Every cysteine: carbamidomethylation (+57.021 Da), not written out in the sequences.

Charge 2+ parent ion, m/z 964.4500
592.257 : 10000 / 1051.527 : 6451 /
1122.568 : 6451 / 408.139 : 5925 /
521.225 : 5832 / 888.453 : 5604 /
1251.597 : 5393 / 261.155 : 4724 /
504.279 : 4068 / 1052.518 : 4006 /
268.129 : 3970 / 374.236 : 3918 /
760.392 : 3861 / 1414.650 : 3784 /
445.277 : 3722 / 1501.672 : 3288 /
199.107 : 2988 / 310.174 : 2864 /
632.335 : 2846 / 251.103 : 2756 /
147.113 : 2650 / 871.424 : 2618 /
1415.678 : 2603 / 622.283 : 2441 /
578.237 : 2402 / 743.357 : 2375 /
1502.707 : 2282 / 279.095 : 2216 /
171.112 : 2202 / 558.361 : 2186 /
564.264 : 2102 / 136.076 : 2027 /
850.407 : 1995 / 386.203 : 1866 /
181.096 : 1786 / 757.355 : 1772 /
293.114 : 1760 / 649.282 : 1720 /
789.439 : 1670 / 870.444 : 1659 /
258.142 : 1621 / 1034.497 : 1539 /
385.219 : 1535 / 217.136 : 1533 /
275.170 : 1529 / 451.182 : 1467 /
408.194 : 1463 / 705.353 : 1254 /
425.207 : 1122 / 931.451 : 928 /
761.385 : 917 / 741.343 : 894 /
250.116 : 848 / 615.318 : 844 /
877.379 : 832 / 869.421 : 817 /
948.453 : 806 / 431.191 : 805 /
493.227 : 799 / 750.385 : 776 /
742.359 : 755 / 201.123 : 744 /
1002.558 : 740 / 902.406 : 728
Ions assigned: 147.113 [y1 +K]; 275.170 [y2 +Q]; 504.279 [y4 +TQ]; 632.335 [y5 +Q]; 760.392 [y6 +Q]; 888.453 [y7 +Q]; 1051.527 [y8 +Y]; 1122.568 [y9 +A]; 1251.597 [y10 +E]; 1414.650 [y11 +Y]; 1501.672 [y12 +S]; 850.407 [y14^2 +PT]; 877.379 [b8]; 258.142 [y2-NH3]; 385.219 [y3-H2O]; 386.203 [y3-NH3]; 615.318 [y5-NH3]; 743.357 [y6-NH3]; 870.444 [y7-H2O]; 871.424 [y7-NH3]; 1034.497 [y8-NH3]; 742.359 [y12-H2O^2]; 201.123 [a2]; 171.112 [int. PT-CO]; 181.096 [int. PT-H2O]; 199.107 [int. PT]; 251.103 [int. SY]; 293.114 [int. YE]; 451.182 [int. SYEA]; 649.282 [int. PTSYEA]; 136.076 [immonium Y]
Possible sequences:
* LDPTSYEAYQQQTQQK | 99%
PTMs: none
Elemental formula: C83H126N22O31
Mass error: -5.4 ppm
Cleavages seen: 12 of 15
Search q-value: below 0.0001
Source protein: Casein kinase I homolog 2 (YCK2, P23292)
Protein's organism: Saccharomyces cerevisiae

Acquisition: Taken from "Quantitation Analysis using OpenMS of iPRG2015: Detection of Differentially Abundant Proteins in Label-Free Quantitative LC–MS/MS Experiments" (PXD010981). This one is from Saccharomyces cerevisiae. Recorded for this sample: strain: S288c (ATCC 204508); material: tryptic digest of whole cells with spiked-in protein digests; spike-in mixture: sample 1. Peptides were produced with trypsin as the protease. The spectra come from Q Exactive, and fragmentation was by HCD.